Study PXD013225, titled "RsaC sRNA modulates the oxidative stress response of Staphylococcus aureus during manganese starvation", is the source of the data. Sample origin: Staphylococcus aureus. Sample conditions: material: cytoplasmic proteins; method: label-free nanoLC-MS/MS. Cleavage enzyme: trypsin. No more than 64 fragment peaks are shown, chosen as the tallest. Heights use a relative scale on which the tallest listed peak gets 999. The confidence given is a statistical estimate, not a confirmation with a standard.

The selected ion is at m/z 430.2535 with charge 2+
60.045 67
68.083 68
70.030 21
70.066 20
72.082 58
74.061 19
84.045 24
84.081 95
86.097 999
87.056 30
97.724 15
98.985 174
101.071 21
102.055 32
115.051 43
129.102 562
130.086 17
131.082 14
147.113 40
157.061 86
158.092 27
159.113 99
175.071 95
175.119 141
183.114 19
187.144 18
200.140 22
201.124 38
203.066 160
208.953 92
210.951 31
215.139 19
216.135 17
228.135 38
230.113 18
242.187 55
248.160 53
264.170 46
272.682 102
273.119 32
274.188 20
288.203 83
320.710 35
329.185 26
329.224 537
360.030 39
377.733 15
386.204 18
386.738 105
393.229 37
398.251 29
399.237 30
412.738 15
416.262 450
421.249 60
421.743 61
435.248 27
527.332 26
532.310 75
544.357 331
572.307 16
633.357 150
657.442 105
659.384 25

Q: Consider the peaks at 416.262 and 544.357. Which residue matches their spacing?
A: Subtraction gives 128.095, which matches the residue mass of lysine (K) (128.095).

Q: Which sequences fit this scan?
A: SDLKQLR
How sure: firm, 99%
Competing matches: -

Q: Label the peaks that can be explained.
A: 60.05 [a1+] | 84.05 [Q-NH3 immonium] | 84.08 [K-NH3 immonium] | 86.10 [L/I immonium] | 101.07 [Q immonium] | 158.09 [y1-NH3+] | 175.07 [a2+] | 175.12 [y1+] | 203.07 [b2+] | 242.19 [int. LK] | 264.17 [y4-NH3++] | 272.68 [y4++] | 288.20 [y2+] | 320.71 [y5-NH3++] | 329.22 [y5++] | 377.73 [y6-H2O++] | 386.74 [y6++] | 398.25 [y3-H2O+] | 399.24 [y3-NH3+] | 416.26 [y3+] | 421.25 [p-H2O++] | 421.74 [p-NH3++] | 527.33 [y4-NH3+] | 544.36 [y4+] | 572.31 [b5+] | 657.44 [y5+]